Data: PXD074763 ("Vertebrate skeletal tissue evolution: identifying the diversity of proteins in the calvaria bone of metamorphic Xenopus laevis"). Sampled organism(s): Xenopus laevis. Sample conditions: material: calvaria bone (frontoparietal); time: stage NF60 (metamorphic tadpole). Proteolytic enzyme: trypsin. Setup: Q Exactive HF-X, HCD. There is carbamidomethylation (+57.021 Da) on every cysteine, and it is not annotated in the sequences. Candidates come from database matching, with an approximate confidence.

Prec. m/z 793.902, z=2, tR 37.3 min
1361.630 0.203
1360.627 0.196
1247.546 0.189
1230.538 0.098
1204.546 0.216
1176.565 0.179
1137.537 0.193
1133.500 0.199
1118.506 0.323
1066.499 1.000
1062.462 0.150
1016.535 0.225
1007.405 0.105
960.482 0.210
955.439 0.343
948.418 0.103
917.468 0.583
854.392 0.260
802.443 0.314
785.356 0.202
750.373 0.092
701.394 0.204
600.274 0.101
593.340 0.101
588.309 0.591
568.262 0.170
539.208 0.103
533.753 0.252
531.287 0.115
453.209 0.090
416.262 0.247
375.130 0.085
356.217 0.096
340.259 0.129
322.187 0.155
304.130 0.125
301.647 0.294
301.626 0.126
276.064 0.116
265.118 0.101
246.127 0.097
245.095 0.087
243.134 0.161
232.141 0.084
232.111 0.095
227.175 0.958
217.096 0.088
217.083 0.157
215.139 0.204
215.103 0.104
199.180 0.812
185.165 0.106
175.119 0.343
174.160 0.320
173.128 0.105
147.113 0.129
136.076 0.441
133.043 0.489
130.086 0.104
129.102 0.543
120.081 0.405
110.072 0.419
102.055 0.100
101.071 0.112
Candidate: LLLEYTGTQYEEK
ID confidence: 0.99
Runners-up: -
Mods: none
Molecular formula: C72H111N15O25
Monoisotopic mass: 1585.7876 Da
Bonds covered: 7 of 12
Neutral mass: 1585.789 Da
Stretches of unproven order: G7-Q9, Y10-E12
Ion assignments: {"b2": 227.175, "a2": 199.180, "y1-H2O": 129.102, "imm Y": 136.076, "y8": 955.439, "y9": 1118.506, "y7": 854.392, "y11 iso1": 1361.630, "y11": 1360.627, "y10": 1247.546, "y4": 568.262, "b3": 340.259, "y1": 147.113, "imm Q": 101.071, "y1-NH3": 130.086, "imm E": 102.055, "internal LLE": 356.217}